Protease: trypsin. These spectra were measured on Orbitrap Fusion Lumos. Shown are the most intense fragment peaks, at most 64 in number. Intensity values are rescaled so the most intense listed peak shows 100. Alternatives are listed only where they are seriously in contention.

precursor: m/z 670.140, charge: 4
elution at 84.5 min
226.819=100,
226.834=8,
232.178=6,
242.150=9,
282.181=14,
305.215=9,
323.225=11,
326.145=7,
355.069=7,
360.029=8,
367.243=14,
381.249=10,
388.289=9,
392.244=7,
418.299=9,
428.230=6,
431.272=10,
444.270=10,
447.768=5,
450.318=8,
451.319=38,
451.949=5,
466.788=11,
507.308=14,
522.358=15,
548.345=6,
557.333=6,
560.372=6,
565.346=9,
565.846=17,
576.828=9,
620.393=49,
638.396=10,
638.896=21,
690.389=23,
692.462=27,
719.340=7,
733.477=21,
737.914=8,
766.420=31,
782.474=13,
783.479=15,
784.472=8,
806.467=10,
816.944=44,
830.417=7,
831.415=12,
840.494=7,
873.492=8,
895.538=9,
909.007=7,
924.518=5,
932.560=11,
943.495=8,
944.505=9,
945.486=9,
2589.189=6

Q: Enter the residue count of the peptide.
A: It contains 19 residues.

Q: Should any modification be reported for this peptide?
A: Reportable modification: yes; a TMTpro tag on the N-terminus and a TMTpro tag on K19.

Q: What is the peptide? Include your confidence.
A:
- [+304.2071]-TTLLQAITGVNADRLPEEK[+304.2071] [high]

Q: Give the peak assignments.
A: 620.393 = b3, 816.944 = y12²⁺, 451.319 = y1, 766.420 = y11²⁺, 733.477 = b4, 367.243 = RLP internal, 507.308 = b2, 932.560 = b6, 806.467 = y4, 305.215 = cleaved tag, 873.492 = y13²⁺, 737.914 = y10²⁺, 909.007 = y14²⁺

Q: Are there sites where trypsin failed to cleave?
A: After R14; 1 in total.